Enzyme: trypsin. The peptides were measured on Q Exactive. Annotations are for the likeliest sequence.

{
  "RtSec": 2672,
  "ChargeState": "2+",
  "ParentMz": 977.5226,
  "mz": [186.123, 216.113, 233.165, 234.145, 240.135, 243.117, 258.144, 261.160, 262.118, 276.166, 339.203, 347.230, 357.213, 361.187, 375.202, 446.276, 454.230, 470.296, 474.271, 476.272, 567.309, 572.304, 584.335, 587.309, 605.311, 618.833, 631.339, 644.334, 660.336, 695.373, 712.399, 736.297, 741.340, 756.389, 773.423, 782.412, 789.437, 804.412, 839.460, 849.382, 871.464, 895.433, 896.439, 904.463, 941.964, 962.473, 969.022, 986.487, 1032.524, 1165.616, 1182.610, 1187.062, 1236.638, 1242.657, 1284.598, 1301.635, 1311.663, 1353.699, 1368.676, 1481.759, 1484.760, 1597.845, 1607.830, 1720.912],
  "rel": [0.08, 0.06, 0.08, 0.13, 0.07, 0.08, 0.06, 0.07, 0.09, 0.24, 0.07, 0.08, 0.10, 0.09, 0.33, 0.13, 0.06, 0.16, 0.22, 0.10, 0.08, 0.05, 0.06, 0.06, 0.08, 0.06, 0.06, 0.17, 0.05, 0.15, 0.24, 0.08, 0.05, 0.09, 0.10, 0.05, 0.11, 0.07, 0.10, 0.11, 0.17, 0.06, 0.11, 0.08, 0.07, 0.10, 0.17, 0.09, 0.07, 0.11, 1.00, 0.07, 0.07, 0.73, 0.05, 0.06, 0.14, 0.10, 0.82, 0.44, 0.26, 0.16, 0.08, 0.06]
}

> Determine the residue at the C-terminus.
The residue is lysine (K).

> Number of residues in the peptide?
17 amino acid residues.

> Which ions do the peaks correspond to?
234.15 is y2 +SK, 347.23 is y3 +L, 476.27 is y4 +E, 605.31 is y5 +E, 789.44 is y7 +AL, 904.46 is y8 +D, 1032.52 is y9 +Q, 1242.66 is y11 +PL, 1484.76 is y13 +NQ, 1597.85 is y14 +I, 258.14 is b2 +KE, 357.21 is b3 +V, 470.30 is b4 +I, 584.34 is b5 +N, 712.40 is b6 +Q, 1165.62 is b10, 618.83 is b11++ +A, 1607.83 is b14 +LEE, 804.41 is b14++, 1720.91 is b15 +L, 587.31 is y5-H2O, 1353.70 is y12-NH3, 240.14 is b2-H2O, 339.20 is b3-H2O, 567.31 is b5-NH3, 695.37 is b6-NH3, 969.02 is precursor-NH3++, 454.23 is int PLQD

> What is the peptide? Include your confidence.
KEVINQPLQDALEELSK (prob. 0.90)